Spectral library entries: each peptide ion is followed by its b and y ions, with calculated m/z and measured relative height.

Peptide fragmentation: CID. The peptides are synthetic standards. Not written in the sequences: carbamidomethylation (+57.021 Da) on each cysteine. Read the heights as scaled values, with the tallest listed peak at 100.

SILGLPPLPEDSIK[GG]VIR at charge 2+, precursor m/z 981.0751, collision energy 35
371.2289 ... 1.0 "b4"
484.3130 ... 2.0 "b5"
585.8275 ... 1.0 "y9 2+"
690.8959 ... 1.0 "y11 2+"
739.4223 ... 100.0 "y12 2+"
791.5026 ... 2.0 "b8"
795.9643 ... 1.0 "y13 2+"
829.5254 ... 2.0 "y6"
1170.6477 ... 8.0 "y9"
1380.7845 ... 2.0 "y11"
1477.8373 ... 19.0 "y12"

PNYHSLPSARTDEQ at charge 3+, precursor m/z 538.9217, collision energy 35
256.6162 ... 2.0 "b4 2+"
276.1190 ... 2.0 "y2"
300.1323 ... 4.0 "b5 2+"
356.6743 ... 18.0 "b6 2+"
391.1460 ... 1.0 "y3"
405.2007 ... 1.0 "b7 2+"
448.7167 ... 1.0 "b8 2+"
452.2120 ... 100.0 "y8 2+"
484.2352 ... 4.0 "b9 2+"
492.1936 ... 2.0 "y4"
508.7540 ... 3.0 "y9 2+"
512.2252 ... 6.0 "b4"
562.2858 ... 3.0 "b10 2+"
599.2573 ... 6.0 "b5"
612.8096 ... 1.0 "b11 2+"
648.2947 ... 2.0 "y5"
670.3231 ... 9.0 "b12 2+"
702.3311 ... 3.0 "y12 2+"
712.3413 ... 31.0 "b6"
719.3318 ... 4.0 "y6"
734.8444 ... 62.0 "b13 2+"
759.3526 ... 2.0 "y13 2+"
806.3639 ... 5.0 "y7"
903.4166 ... 23.0 "y8"

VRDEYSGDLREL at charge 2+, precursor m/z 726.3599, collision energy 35
256.1768 ... 2.0 "b2"
371.2037 ... 5.0 "b3"
375.6745 ... 1.0 "b6 2+"
417.2456 ... 8.0 "y3"
461.6987 ... 1.0 "b8 2+"
476.7404 ... 1.0 "y8 2+"
500.2463 ... 5.0 "b4"
518.2407 ... 2.0 "b9 2+"
530.3297 ... 90.0 "y4"
541.2617 ... 1.0 "y9 2+"
596.2913 ... 8.0 "b10 2+"
598.7751 ... 3.0 "y10 2+"
660.8126 ... 9.0 "b11 2+"
663.3097 ... 7.0 "b5"
676.8257 ... 5.0 "y11 2+"
702.3781 ... 6.0 "y6"
750.3417 ... 2.0 "b6"
789.4101 ... 3.0 "y7"
807.3632 ... 2.0 "b7"
922.3901 ... 100.0 "b8"
952.4734 ... 9.0 "y8"
1035.4741 ... 3.0 "b9"
1081.5160 ... 7.0 "y9"
1196.5430 ... 6.0 "y10"

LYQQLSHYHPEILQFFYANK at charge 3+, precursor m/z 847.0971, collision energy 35
261.1557 ... 3.5 "y2"
321.6659 ... 1.8 "y5 2+"
332.1928 ... 8.8 "y3"
395.2001 ... 3.5 "y6 2+"
405.2133 ... 8.8 "b3"
495.2562 ... 17.5 "y4"
533.2719 ... 10.5 "b4"
572.3135 ... 12.3 "y9 2+"
585.7881 ... 21.1 "b9 2+"
634.3146 ... 1.8 "b10 2+"
636.8348 ... 3.5 "y10 2+"
642.3246 ... 24.6 "y5"
646.3559 ... 7.0 "b5"
685.3611 ... 100.0 "y11 2+"
698.8359 ... 24.6 "b11 2+"
733.3879 ... 14.0 "b6"
753.8906 ... 33.3 "y12 2+"
755.3779 ... 54.4 "b12 2+"
789.3930 ... 33.3 "y6"
811.9199 ... 64.9 "b13 2+"
835.4223 ... 35.1 "y13 2+"
870.4468 ... 17.5 "b7"
875.9492 ... 28.1 "b14 2+"
903.9517 ... 19.3 "y14 2+"
917.4516 ... 43.8 "y7"
947.4678 ... 84.2 "y15 2+"
949.4834 ... 29.8 "b15 2+"
1004.0098 ... 54.4 "y16 2+"
1023.0176 ... 38.6 "b16 2+"
1030.5356 ... 31.6 "y8"
1033.5101 ... 50.9 "b8"
1068.0391 ... 33.3 "y17 2+"
1104.5493 ... 28.1 "b17 2+"
1132.0684 ... 22.8 "y18 2+"
1140.0679 ... 36.8 "b18 2+"
1143.6198 ... 35.1 "y9"
1170.5691 ... 96.5 "b9"
1213.6000 ... 7.0 "y19 2+"
1267.6218 ... 7.0 "b10"
1272.6624 ... 3.5 "y10"
1369.7151 ... 57.9 "y11"
1396.6644 ... 1.8 "b11"
1506.7739 ... 8.8 "y12"
1622.8325 ... 3.5 "b13"

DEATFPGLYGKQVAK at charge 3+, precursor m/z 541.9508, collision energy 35
245.0768 ... 15.0 "b2"
316.1139 ... 4.0 "b3"
417.1616 ... 2.0 "b4"
530.8111 ... 11.0 "y10 2+"
604.3453 ... 9.0 "y11 2+"
654.8691 ... 39.0 "y12 2+"
690.3877 ... 100.0 "y13 2+"

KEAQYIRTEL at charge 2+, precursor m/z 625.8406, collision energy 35
258.1448 ... 6.0 "b2"
329.1819 ... 6.0 "b3"
362.1922 ... 2.0 "y3"
445.2481 ... 6.0 "b7 2+"
457.2405 ... 3.0 "b4"
495.7720 ... 8.0 "b8 2+"
518.2933 ... 47.0 "y4"
560.2933 ... 95.0 "b9 2+"
561.7931 ... 5.0 "y9 2+"
620.3038 ... 1.0 "b5"
631.3774 ... 20.0 "y5"
733.3879 ... 14.0 "b6"
794.4407 ... 57.0 "y6"
889.4890 ... 10.0 "b7"
922.4993 ... 31.0 "y7"
990.5367 ... 2.0 "b8"
993.5364 ... 100.0 "y8"
1119.5793 ... 1.0 "b9"
1122.5790 ... 79.0 "y9"

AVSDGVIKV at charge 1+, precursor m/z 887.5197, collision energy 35
359.2653 ... 45.0 "y3"
373.1718 ... 11.0 "b4"
430.1932 ... 25.0 "b5"
458.3337 ... 6.0 "y4"
515.3552 ... 99.0 "y5"
529.2617 ... 100.0 "b6"
630.3821 ... 18.0 "y6"
642.3457 ... 87.0 "b7"
717.4141 ... 49.0 "y7"
770.4407 ... 18.0 "b8"
816.4825 ... 2.0 "y8"

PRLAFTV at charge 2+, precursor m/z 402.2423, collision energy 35
118.0863 ... 11.6 "y1"
219.1339 ... 40.6 "y2"
219.6448 ... 2.9 "b4 2+"
254.1611 ... 10.1 "b2"
293.1790 ... 4.3 "b5 2+"
343.7029 ... 91.3 "b6 2+"
366.2024 ... 13.0 "y3"
367.2452 ... 5.8 "b3"
438.2823 ... 27.5 "b4"
550.3235 ... 5.8 "y5"
585.3508 ... 69.6 "b5"
686.3984 ... 100.0 "b6"

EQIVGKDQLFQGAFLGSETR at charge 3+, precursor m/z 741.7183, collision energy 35
258.1085 ... 3.0 "b2"
276.1666 ... 9.0 "y2"
371.1925 ... 5.0 "b3"
405.2092 ... 7.0 "y3"
469.2405 ... 2.0 "y9 2+"
470.2609 ... 4.0 "b4"
492.2412 ... 28.0 "y4"
506.2771 ... 1.0 "b9 2+"
527.2824 ... 2.0 "b5"
533.2698 ... 12.0 "y10 2+"
549.2627 ... 100.0 "y5"
579.8113 ... 12.0 "b10 2+"
606.8040 ... 5.0 "y11 2+"
643.8406 ... 15.0 "b11 2+"
655.3774 ... 5.0 "b6"
662.3468 ... 32.0 "y6"
663.3461 ... 28.0 "y12 2+"
672.3513 ... 5.0 "b12 2+"
707.8699 ... 16.0 "b13 2+"
727.3754 ... 4.0 "y13 2+"
781.4041 ... 14.0 "b14 2+"
809.4152 ... 53.0 "y7"
837.9461 ... 51.0 "b15 2+"
866.4568 ... 22.0 "b16 2+"
877.4470 ... 24.0 "y16 2+"
880.4523 ... 12.0 "y8"
898.4629 ... 3.0 "b8"
909.9729 ... 8.0 "b17 2+"
926.9813 ... 16.0 "y17 2+"
937.4738 ... 37.0 "y9"
974.4942 ... 25.0 "b18 2+"
983.5233 ... 9.0 "y18 2+"
1011.5469 ... 41.0 "b9"
1025.0181 ... 8.0 "b19 2+"
1047.5526 ... 3.0 "y19 2+"
1065.5323 ... 12.0 "y10"
1158.6154 ... 2.0 "b10"
1212.6007 ... 1.0 "y11"
1286.6740 ... 1.0 "b11"
1343.6954 ... 2.0 "b12"

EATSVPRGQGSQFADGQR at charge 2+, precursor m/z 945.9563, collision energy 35
360.1990 ... 69.0 "y3"
475.2259 ... 2.0 "y4"
546.2631 ... 2.0 "y5"
653.8160 ... 2.0 "y12 2+"
693.3315 ... 9.0 "y6"
702.3423 ... 8.0 "y13 2+"
741.3890 ... 7.0 "b7"
751.8766 ... 5.0 "y14 2+"
795.3926 ... 4.0 "y15 2+"
798.4105 ... 3.0 "b8"
821.3900 ... 2.0 "y7"
845.9164 ... 4.0 "y16 2+"
881.4350 ... 45.0 "y17 2+"
908.4221 ... 3.0 "y8"
926.4690 ... 3.0 "b9"
965.4435 ... 4.0 "y9"
983.4905 ... 2.0 "b10"
1070.5225 ... 2.0 "b11"
1093.5021 ... 1.0 "y10"
1150.5236 ... 16.0 "y11"
1198.5811 ... 4.0 "b12"
1345.6495 ... 3.0 "b13"
1403.6775 ... 4.0 "y13"
1416.6866 ... 4.0 "b14"
1531.7135 ... 100.0 "b15"
1588.7350 ... 2.0 "b16"
1716.7936 ... 4.0 "b17"

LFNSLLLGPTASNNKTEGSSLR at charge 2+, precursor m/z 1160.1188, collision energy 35
375.2027 ... 2.0 "b3"
462.2671 ... 2.0 "y4"
519.2885 ... 14.0 "y5"
575.3188 ... 4.0 "b5"
648.3311 ... 8.0 "y6"
688.4028 ... 8.0 "b6"
731.3682 ... 6.0 "y14 2+"
749.3788 ... 14.0 "y7"
759.8790 ... 4.0 "y15 2+"
785.9330 ... 2.0 "b15 2+"
801.4869 ... 4.0 "b7"
816.4210 ... 16.0 "y16 2+"
858.5084 ... 4.0 "b8"
872.9630 ... 20.0 "y17 2+"
877.4738 ... 6.0 "y8"
929.5051 ... 8.0 "y18 2+"
973.0211 ... 10.0 "y19 2+"
991.5167 ... 6.0 "y9"
1030.0426 ... 14.0 "y20 2+"
1103.5768 ... 4.0 "y21 2+"
1105.5596 ... 8.0 "y10"
1192.5917 ... 20.0 "y11"
1263.6288 ... 8.0 "y12"
1364.6764 ... 2.0 "y13"
1461.7292 ... 50.0 "y14"
1518.7507 ... 100.0 "y15"
1631.8347 ... 26.0 "y16"
1744.9188 ... 6.0 "y17"
1800.9491 ... 2.0 "b17"

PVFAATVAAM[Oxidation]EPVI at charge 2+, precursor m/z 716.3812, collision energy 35
231.1703 ... 3.8 "y2"
328.2231 ... 18.8 "y3"
344.1969 ... 3.8 "b3"
415.2340 ... 3.8 "b4"
457.2657 ... 15.0 "y4"
486.2711 ... 20.0 "b5"
587.3188 ... 28.8 "b6"
604.3011 ... 23.8 "y5"
675.3382 ... 52.5 "y6"
686.3872 ... 78.8 "b7"
746.3753 ... 100.0 "y7"
757.4243 ... 32.5 "b8"
828.4614 ... 22.5 "b9"
845.4437 ... 17.5 "y8"
946.4914 ... 13.7 "y9"
975.4968 ... 25.0 "b10"
1017.5285 ... 5.0 "y10"
1088.5657 ... 6.2 "y11"
1104.5394 ... 41.3 "b11"
1201.5922 ... 2.5 "b12"
1300.6606 ... 7.5 "b13"

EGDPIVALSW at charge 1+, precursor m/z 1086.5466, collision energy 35
476.2504 ... 1.0 "y4"
512.2351 ... 2.0 "b5"
575.3188 ... 9.0 "y5"
611.3035 ... 21.0 "b6"
682.3406 ... 27.0 "b7"
785.4556 ... 10.0 "y7"
795.4247 ... 100.0 "b8"
882.4567 ... 73.0 "b9"
900.4825 ... 2.0 "y8"